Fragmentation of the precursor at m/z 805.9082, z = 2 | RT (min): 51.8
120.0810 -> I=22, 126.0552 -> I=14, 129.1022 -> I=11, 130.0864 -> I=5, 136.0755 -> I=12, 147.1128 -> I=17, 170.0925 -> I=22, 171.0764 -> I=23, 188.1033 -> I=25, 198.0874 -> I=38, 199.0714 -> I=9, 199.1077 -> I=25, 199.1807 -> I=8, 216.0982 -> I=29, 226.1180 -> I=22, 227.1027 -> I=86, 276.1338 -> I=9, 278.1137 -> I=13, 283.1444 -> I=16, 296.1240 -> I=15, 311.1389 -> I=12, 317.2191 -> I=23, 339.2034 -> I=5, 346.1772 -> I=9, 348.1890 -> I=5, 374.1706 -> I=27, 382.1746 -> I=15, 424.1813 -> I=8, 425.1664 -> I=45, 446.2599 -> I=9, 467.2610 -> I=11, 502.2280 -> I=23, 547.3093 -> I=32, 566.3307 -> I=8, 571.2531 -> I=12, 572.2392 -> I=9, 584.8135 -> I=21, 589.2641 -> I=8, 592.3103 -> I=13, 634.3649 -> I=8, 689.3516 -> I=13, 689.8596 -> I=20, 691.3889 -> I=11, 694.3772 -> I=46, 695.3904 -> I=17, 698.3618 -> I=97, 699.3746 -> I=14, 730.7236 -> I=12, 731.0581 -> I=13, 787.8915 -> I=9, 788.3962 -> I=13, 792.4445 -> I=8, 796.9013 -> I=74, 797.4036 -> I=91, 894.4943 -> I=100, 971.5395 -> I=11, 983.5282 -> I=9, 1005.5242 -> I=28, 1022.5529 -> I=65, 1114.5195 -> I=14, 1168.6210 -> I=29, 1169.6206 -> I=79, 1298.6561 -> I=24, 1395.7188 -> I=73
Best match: QSPEFQSLFTEGLK [0.99]
Formula: C73H111N17O24 | Backbone bonds with an ion: 10 of 13 | Taxon: Homo sapiens | Measured neutral mass: 1609.802 Da | Stretches of unproven order: Q1-S2, S7-L8, G12-L13
Annotated peaks:
147.1128 y1
317.2191 y3
446.2599 y4
547.3093 y5
694.3772 y6
894.4943 y8
1022.5529 y9
1169.6206 y10
1298.6561 y11
1395.7188 y12
698.3618 y12²⁺
216.0982 b2
589.2641 b5
129.1022 y1-H2O
130.0864 y1-NH3
1005.5242 y9-NH3
689.3516 y12-H2O²⁺
198.0874 b2-H2O
199.0714 b2-NH3
296.1240 b3-NH3
424.1813 b4-H2O
425.1664 b4-NH3
571.2531 b5-H2O
572.2392 b5-NH3
188.1033 a2
796.9013 parent-H2O²⁺
199.1077 int. PE-CO
227.1027 int. PE
276.1338 int. FQ
374.1706 int. PEF
502.2280 int. PEFQ
120.0810 immonium F
689.8596 y12-H2O²⁺ iso1
797.4036 parent-H2O²⁺ iso1

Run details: Sample species: Homo sapiens. The method of fragmentation was HCD.